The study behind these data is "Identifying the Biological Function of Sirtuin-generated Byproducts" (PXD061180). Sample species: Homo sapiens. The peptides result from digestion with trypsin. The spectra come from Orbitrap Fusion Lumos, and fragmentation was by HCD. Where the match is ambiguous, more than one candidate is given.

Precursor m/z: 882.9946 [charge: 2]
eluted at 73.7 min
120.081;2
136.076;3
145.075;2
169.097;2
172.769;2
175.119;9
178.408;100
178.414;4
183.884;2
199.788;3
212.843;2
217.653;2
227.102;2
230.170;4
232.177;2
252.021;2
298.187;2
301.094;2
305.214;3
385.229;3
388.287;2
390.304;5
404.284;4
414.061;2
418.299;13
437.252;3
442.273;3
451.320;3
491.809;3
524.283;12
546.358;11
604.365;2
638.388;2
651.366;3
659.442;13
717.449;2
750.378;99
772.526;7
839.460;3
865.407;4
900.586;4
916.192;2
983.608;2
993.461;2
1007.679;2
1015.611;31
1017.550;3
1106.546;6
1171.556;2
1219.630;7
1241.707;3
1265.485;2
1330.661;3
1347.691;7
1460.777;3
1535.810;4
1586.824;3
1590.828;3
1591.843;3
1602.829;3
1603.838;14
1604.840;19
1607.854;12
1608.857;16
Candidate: [+304.2071]-LQLLQDPESYVR
ID confidence: confident
Mods: a TMTpro tag on the N-terminus | Formula: C73[13C]7H130N18[15N]2O24 | Monoisotopic mass: 1763.9742 Da | Matched intensity: 49% | Bonds covered: 9 of 11 | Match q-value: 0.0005 | Protein's organism: Homo sapiens | Termini: one end was not made by the enzyme
Identified fragments:
120.081;2 [?]
136.076;3 [imm(Y)]
145.075;2 [?]
169.097;2 [?]
172.769;2 [?]
175.119;9 [y1]
178.408;100 [?]
178.414;4 [?]
183.884;2 [?]
199.788;3 [?]
212.843;2 [?]
217.653;2 [?]
227.102;2 [PE internal]
230.170;4 [?]
232.177;2 [?]
252.021;2 [?]
298.187;2 [?]
301.094;2 [?]
305.214;3 [tag ion]
385.229;3 [?]
388.287;2 [?]
390.304;5 [a1]
404.284;4 [?]
414.061;2 [?]
418.299;13 [b1]
437.252;3 [y3]
442.273;3 [?]
451.320;3 [?]
491.809;3 [?]
524.283;12 [y4]
546.358;11 [b2]
604.365;2 [?]
638.388;2 [?]
651.366;3 [?]
659.442;13 [b3]
717.449;2 [?]
750.378;99 [y6]
772.526;7 [b4]
839.460;3 [?]
865.407;4 [y7]
900.586;4 [b5]
916.192;2 [?]
983.608;2 [?]
993.461;2 [y8]
1007.679;2 [?]
1015.611;31 [b6]
1017.550;3 [?]
1106.546;6 [y9]
1171.556;2 [?]
1219.630;7 [y10]
1241.707;3 [b8]
1265.485;2 [?]
1330.661;3 [y11-NH3]
1347.691;7 [y11]
1460.777;3 [?]
1535.810;4 [?]
1586.824;3 [?]
1590.828;3 [?]
1591.843;3 [?]
1602.829;3 [?]
1603.838;14 [?]
1604.840;19 [?]
1607.854;12 [?]
1608.857;16 [?]